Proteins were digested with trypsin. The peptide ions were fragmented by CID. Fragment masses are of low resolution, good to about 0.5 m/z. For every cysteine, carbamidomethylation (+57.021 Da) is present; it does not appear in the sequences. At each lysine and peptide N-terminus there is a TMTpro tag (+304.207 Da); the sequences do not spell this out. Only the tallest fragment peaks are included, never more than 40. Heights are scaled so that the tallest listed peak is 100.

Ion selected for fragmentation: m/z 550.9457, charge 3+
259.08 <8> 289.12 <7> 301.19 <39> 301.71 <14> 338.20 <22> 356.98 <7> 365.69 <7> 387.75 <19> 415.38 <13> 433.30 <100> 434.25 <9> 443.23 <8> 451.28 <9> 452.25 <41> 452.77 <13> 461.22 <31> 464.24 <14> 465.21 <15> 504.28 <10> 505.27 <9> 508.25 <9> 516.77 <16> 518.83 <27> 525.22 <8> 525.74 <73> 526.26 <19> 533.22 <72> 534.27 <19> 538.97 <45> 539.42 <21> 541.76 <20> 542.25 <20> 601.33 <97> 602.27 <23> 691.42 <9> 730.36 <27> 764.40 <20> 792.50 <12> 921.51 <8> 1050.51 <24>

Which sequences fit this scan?
VAESTEEPAGSNR [very high]

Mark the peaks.
y2 at 289.12 | y4 at 433.30 | y5 at 504.28 | y6 at 601.33 | y6++ at 301.19 | y7 at 730.36 | y7++ at 365.69 | b4 at 691.42 | b5 at 792.50 | b6 at 921.51 | b6++ at 461.22 | b7 at 1050.51 | b7++ at 525.74 | y7-H2O++ at 356.98 | b6-H2O++ at 452.25 | b7-H2O++ at 516.77 | a5 at 764.40 | y4 M+1 at 434.25 | y6 M+1 at 602.27